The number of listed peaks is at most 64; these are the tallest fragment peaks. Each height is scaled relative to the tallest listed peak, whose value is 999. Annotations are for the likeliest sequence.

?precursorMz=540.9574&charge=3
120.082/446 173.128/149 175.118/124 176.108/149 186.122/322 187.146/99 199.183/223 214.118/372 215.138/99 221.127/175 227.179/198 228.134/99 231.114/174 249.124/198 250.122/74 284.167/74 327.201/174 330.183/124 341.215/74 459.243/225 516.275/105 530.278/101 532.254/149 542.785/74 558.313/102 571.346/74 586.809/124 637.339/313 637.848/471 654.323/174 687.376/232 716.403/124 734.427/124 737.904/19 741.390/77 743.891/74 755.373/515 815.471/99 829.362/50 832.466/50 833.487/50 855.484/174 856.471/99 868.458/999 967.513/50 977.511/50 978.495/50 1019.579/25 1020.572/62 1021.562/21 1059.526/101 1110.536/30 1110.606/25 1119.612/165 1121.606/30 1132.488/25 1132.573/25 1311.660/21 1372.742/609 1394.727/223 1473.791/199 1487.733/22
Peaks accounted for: 175.118 is y1 +R; 716.403 is y6; 815.471 is y7 +V; 1059.526 is y9 +DE; 530.278 is y9++; 586.809 is y10++ +L; 637.339 is y11++ +T; 1372.742 is y12 +V; 1473.791 is y13 +T; 249.124 is b2 +FT; 231.114 is b2-H2O; 330.183 is b3-H2O; 221.127 is a2; 120.082 is imm. F
Candidate: FTVTLDEVNEKIGR (confidence 99%)
Modified residues: none
Elemental formula: C71H117N19O24
Mass error: -0.9 ppm
Bonds covered: 8 of 13
Measured neutral mass: 1619.850 Da

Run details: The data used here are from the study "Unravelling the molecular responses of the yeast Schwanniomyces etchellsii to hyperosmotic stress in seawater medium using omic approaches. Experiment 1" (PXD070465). The sample: organism: Schwanniomyces etchellsii; strain: CECT 11406; material: yeast cells. The protease here was trypsin. Instrument | TripleTOF 6600+.